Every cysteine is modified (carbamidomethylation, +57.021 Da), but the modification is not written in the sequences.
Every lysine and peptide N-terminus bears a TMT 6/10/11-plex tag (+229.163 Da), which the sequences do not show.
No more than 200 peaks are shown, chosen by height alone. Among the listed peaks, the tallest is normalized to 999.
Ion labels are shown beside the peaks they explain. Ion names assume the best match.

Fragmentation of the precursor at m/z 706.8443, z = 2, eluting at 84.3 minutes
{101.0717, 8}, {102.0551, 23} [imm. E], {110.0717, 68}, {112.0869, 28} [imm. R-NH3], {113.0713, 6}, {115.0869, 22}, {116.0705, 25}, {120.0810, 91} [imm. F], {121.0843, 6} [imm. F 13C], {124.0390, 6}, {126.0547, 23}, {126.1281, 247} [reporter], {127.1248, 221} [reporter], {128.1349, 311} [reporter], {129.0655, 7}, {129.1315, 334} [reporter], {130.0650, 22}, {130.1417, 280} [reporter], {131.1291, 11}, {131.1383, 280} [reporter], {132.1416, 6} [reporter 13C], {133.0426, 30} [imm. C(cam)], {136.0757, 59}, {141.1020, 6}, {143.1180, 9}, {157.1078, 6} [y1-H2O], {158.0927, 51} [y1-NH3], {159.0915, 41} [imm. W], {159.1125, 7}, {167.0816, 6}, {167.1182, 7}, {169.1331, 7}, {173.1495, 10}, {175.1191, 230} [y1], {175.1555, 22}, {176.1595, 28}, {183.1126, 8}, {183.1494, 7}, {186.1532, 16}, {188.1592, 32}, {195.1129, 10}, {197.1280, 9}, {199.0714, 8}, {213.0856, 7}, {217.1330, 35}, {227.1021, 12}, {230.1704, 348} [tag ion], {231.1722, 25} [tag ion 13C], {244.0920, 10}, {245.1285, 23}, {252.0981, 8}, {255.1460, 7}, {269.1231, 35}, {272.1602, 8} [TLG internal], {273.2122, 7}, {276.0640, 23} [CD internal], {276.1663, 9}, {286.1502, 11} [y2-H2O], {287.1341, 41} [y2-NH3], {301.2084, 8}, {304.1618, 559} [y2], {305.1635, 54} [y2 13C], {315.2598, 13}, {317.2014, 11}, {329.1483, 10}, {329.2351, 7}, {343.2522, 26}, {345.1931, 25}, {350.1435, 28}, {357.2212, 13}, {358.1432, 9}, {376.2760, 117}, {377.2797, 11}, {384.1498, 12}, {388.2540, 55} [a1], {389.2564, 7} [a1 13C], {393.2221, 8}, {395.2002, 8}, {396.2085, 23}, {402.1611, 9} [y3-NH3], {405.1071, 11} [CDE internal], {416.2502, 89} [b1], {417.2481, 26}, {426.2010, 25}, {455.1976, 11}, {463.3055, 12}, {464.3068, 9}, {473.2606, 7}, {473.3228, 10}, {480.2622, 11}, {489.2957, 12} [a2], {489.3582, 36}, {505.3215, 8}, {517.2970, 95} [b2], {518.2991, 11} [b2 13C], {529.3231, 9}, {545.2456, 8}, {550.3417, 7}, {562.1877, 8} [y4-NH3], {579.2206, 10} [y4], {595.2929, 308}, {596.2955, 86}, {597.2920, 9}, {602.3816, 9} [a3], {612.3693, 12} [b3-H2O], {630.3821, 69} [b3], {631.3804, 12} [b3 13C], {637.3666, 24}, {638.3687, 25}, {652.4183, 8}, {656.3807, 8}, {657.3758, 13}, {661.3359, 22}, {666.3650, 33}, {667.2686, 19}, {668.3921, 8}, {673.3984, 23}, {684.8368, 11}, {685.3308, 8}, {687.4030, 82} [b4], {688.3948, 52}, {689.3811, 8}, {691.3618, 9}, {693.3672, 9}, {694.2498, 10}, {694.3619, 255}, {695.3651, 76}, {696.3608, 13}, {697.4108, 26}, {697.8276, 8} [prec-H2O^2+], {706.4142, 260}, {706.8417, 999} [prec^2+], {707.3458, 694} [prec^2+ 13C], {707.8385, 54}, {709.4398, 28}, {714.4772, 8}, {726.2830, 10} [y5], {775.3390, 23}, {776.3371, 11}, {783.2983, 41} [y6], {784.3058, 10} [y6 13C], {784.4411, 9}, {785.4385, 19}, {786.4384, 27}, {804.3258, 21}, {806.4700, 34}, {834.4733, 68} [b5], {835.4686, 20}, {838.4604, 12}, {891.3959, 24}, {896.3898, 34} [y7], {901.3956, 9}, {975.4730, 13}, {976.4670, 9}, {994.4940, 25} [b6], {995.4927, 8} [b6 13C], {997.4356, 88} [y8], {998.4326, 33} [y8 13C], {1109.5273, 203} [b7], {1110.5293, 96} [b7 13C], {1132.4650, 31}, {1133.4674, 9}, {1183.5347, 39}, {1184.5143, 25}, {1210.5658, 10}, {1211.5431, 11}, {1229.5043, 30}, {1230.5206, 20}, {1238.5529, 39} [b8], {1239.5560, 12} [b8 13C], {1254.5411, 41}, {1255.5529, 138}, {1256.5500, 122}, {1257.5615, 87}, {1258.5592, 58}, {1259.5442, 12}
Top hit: WTLGFCDER (0.99)
Theoretical neutral mass: 1411.6757 Da
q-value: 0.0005

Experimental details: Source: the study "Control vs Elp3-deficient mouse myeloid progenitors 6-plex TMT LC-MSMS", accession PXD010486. Sample species: Mus musculus. The sample: material: bone marrow myeloid progenitor cells (Lineage- Sca1- Kit+); genotypes mixed: control (Elp3 floxed) and Elp3-deficient (Elp3 floxed vav-iCre), 3 each. The proteins underwent trypsin digestion. Spectrometer: Q Exactive.